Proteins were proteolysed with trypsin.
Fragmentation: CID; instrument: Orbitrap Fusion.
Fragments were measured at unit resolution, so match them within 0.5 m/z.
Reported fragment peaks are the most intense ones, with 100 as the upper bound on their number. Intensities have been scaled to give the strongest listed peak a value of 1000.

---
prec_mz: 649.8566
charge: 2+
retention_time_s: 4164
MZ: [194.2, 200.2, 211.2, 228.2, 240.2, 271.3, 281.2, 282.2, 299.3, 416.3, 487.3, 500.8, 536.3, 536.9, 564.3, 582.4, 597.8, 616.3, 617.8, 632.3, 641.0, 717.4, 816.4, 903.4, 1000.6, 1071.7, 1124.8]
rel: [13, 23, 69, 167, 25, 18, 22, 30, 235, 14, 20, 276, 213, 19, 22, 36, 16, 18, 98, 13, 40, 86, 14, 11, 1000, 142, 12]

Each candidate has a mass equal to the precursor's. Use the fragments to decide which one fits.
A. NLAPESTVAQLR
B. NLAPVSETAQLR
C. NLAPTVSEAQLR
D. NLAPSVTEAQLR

Answer: D

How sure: confident, 99%
Labelled peaks: 200.2 [a(2)]; 211.2 [b(2)-NH3]; 228.2 [b(2)]; 281.2 [b(3)-H2O]; 282.2 [b(3)-NH3]; 299.3 [b(3)]; 416.3 [y(3)]; 487.3 [y(4)]; 500.8 [y(9)²⁺]; 536.3 [y(10)²⁺]; 564.3 [b(6)-H2O]; 582.4 [b(6)]; 616.3 [y(5)]; 641.0 [precursor-H2O²⁺]; 717.4 [y(6)]; 1000.6 [y(9)]; 1071.7 [y(10)]